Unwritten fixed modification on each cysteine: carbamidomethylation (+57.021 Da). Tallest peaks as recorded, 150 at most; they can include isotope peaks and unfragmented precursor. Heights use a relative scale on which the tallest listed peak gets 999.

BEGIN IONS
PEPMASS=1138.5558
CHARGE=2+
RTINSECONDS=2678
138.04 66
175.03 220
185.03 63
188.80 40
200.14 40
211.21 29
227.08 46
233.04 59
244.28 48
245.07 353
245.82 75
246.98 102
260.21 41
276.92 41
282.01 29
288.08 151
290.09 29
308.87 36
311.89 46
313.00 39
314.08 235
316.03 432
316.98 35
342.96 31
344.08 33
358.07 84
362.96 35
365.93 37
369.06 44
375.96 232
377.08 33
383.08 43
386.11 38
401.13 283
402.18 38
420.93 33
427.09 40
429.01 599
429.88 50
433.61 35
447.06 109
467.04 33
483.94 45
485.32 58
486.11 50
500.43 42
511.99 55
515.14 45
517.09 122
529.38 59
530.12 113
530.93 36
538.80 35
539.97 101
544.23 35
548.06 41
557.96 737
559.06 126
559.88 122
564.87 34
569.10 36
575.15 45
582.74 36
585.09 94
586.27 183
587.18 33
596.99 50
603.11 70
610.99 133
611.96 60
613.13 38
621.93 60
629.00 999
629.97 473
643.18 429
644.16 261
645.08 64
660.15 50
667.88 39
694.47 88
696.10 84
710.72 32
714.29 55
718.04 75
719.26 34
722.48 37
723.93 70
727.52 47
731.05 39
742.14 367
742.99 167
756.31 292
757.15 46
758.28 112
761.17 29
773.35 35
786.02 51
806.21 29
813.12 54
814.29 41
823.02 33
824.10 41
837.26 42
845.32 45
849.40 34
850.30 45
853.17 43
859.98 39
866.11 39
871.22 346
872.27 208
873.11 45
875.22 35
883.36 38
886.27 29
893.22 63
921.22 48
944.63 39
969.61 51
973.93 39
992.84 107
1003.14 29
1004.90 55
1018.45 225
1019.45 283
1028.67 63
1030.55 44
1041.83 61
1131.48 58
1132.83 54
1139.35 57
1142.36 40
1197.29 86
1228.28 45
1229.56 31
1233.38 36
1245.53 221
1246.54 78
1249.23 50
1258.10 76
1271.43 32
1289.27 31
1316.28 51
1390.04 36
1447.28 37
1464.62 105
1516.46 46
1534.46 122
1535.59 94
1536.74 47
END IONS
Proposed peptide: [Gln->pyro-Glu]-QAMDEAIASMNLFDLGGQLLR
Confidence: 99%
PTMs: cyclisation to pyroglutamate on the N-terminus; Elemental formula: C98H158N26O32S2; Mass error: -0.3 ppm; Matched intensity: 47%; Backbone bonds with an ion: 16 of 20; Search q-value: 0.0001; Taxon: Drosophila melanogaster; Observed mass: 2275.097 Da
Matched peaks: 629.00 [b6] | 557.96 [b5] | 429.01 [b4] | 629.97 [b6 isotope] | 643.18 [y6] | 742.14 [b7] | 871.22 [y8] | 756.31 [y7] | 401.13 [y3] | 314.08 [b3] | 1018.45 [y9] | 1245.53 [y11] | 175.03 [y1] | 586.27 [y5] | 742.99 [b7 isotope] | 288.08 [y2] | 610.99 [b6-H2O] | 559.06 [b5 isotope] | 530.12 [a5] | 539.97 [b5-H2O] | 1246.54 [y11 isotope] | 1131.48 [y10] | 813.12 [b8] | 429.88 [b4 isotope] | 757.15 [y7 isotope] | 402.18 [y3 isotope] | 587.18 [y5 isotope]

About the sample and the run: The study covers Drosophila melanogaster and Homo sapiens. The sample: strain: S2. The enzyme used for digestion was trypsin. The instrument in this experiment was Orbitrap Fusion. Low-resolution MS/MS; allow 0.5 m/z on fragment masses.